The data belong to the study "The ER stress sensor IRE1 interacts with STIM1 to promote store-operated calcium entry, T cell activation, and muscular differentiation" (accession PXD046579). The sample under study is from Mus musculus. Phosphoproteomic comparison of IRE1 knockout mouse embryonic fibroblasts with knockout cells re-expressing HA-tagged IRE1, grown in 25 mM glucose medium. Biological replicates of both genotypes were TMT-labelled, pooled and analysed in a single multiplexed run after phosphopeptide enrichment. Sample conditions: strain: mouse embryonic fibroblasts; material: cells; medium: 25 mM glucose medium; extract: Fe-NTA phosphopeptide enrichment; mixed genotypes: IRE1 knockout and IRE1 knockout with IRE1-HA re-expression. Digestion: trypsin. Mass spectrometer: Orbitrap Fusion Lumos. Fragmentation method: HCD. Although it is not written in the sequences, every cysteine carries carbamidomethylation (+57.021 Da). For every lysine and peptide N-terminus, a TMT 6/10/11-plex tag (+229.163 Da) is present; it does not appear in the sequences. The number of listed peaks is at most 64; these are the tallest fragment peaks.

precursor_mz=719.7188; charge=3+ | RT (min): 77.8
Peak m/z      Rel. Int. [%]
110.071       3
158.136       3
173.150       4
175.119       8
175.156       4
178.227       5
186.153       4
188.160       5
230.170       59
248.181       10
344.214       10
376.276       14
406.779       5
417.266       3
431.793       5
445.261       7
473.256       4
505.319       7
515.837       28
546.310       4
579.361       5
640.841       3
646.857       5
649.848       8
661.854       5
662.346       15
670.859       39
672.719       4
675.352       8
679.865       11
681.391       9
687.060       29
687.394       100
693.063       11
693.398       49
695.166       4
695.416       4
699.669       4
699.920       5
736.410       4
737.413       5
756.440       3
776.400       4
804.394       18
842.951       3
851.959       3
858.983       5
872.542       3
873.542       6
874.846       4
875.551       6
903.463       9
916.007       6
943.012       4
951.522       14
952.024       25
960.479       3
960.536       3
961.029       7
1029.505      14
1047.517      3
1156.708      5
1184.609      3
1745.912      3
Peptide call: NTTEEVGS(ph)PAKEK (99%)
Theoretical neutral mass: 2156.1335 Da; Error: +0.5 ppm; Intensity explained: 34%; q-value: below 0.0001; Protein's organism: Mus musculus; Residues whose order the peaks leave open: P9-A10
Fragment matches: cleaved tag at 230.170, b1+ at 344.214, y1+ at 376.276, a2+ at 417.266, y3++ at 431.793, b2+ at 445.261, y2+ at 505.319, y5++ at 515.837, b3+ at 546.310, b4+ at 675.352, precursor-H3PO4+++ at 687.060, a5+ at 776.400, b5+ at 804.394, b6+ at 903.463, b7+ at 960.479, b8-H3PO4+ at 1029.505, y7-H3PO4+ at 1156.708